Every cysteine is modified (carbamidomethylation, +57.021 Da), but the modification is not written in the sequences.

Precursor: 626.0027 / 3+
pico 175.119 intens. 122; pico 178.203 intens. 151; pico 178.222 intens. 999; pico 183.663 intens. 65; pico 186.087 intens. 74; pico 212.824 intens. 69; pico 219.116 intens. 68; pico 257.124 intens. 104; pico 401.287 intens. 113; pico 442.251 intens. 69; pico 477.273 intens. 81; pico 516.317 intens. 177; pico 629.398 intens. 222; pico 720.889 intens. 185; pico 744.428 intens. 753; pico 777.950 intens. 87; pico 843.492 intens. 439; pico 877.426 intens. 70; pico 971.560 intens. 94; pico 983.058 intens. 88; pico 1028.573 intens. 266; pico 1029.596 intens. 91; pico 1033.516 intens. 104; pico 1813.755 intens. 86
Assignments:
y1	175.119
y3	401.287
y4	516.317
y5	629.398
y6	744.428
y7	843.492
y8	971.560
y9	1028.573
b9	1033.516
y8-H2O 2+	477.273
int GQ	186.087
int AGQ	257.124
Possible identities:
  STK[GG]QAFAGQVDLDLLR (99%)
Molecular formula: C81H134N24O27 | Theoretical neutral mass: 1874.9850 Da | Bond coverage: 8 of 15 | Observed mass: 1874.986 Da | Stretches of unproven order: S1-A7

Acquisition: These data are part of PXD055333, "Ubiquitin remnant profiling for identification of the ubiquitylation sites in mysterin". Derived from Homo sapiens. The sample: strain: HEK293T; material: cells; genotype: mysterin wild type overexpression; extract: K-ε-GG ubiquitin remnant peptide enrichment. The protein sample was treated with trypsin for digestion. Acquisition details: instrument Orbitrap Fusion Lumos, fragmentation HCD.